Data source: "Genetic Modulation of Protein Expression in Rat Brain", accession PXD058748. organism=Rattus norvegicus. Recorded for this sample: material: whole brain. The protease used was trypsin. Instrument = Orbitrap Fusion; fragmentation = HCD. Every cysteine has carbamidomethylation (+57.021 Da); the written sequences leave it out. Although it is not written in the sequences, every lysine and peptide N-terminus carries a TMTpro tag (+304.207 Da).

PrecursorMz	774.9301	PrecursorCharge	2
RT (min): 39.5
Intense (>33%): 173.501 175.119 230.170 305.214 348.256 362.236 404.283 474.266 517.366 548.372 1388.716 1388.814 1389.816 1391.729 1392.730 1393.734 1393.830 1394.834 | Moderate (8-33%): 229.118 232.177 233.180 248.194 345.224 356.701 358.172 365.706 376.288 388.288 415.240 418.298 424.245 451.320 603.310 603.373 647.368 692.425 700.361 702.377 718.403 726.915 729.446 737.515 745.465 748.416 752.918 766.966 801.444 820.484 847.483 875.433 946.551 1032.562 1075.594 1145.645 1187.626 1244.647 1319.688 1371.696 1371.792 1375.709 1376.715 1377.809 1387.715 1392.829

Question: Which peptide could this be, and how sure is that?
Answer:
  GPSTTVVEVAER (0.99)

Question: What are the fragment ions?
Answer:
175.119,y1
305.214,tag ion
358.172,y3-NH3
362.236,b1
474.266,y4
603.310,y5
647.368,b4
702.377,y6
748.416,b5
801.444,y7
847.483,b6
946.551,b7
1075.594,b8
1187.626,y11